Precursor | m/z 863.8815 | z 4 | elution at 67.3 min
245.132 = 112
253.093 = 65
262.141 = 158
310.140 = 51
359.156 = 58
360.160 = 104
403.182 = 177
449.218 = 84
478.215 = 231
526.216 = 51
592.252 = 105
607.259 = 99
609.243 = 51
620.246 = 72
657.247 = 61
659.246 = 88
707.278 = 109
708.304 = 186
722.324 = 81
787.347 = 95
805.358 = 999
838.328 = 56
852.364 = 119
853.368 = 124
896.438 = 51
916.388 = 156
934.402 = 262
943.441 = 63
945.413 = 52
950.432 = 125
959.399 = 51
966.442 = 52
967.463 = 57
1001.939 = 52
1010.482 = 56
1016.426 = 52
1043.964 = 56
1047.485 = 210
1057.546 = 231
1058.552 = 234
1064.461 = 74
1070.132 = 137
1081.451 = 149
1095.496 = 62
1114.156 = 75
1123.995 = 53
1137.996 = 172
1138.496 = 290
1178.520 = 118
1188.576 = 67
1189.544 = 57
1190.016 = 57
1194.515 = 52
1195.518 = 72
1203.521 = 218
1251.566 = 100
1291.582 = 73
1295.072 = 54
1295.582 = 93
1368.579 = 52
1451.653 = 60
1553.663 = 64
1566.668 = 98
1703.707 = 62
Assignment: LMDYGFHSPTMSWPVHDC(+57.02)LMIEPTESEDK (confident, 99%)
Elemental formula: C151H222N36O49S4 | Precursor mass error: +2.9 ppm | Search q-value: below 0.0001 | Observed mass: 3451.497 Da | Order not fixed by the main ion series: L1-M2, Y4-H7, P9-W13, P14-V15, S26-E27, D28-K29
Peaks accounted for: 245.132 (b2); 253.093 (internal-HD); 262.141 (y2); 360.160 (b3); 403.182 (y7++); 449.218 (internal-PVHD); 478.215 (y4); 607.259 (y5); 609.243 (internal-PVHDC(+57.02)); 708.304 (y6); 787.347 (y7-H2O); 805.358 (y7); 852.364 (y14++); 916.388 (y8-H2O); 934.402 (y8); 950.432 (y16++); 1047.485 (y9); 1064.461 (b27+++); 1070.132 (y27+++); 1081.451 (b18++); 1137.996 (b19++); 1138.496 (b19++ isotope); 1178.520 (y10); 1194.515 (b20-H2O++); 1203.521 (b20++); 1251.566 (y21++); 1295.072 (y22++); 1295.582 (y22++ isotope); 1451.653 (y12); 1553.663 (b13); 1566.668 (y13)

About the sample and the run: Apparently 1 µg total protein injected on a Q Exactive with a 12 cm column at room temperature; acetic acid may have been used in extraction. The protein sample was treated with trypsin for digestion. Fragmentation technique: HCD.